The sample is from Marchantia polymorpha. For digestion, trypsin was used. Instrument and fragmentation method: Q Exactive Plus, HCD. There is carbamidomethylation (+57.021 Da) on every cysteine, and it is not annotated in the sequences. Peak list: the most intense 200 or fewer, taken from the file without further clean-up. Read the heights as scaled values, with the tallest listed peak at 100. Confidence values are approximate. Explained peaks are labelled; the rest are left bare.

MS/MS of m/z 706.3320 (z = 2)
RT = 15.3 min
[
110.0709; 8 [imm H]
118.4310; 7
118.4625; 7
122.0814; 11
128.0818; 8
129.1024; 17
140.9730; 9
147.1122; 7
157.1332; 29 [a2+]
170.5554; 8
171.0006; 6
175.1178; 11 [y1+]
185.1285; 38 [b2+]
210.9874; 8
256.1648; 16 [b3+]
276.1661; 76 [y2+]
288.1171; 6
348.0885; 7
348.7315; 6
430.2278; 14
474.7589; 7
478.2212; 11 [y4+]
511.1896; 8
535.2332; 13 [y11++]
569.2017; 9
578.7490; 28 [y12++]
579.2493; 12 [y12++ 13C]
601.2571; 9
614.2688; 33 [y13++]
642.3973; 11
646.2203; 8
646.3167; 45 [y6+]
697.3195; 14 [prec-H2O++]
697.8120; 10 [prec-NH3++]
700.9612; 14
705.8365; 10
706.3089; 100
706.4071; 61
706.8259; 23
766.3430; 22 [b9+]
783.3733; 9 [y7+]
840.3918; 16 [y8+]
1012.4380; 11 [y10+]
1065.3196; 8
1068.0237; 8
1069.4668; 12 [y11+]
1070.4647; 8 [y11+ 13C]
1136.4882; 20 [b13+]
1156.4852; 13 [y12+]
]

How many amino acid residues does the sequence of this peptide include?
Number of residues: 15.

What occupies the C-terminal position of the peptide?
R, that is, arginine.

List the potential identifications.
ALASGGN[Deamidated]GHPASDTR, 95%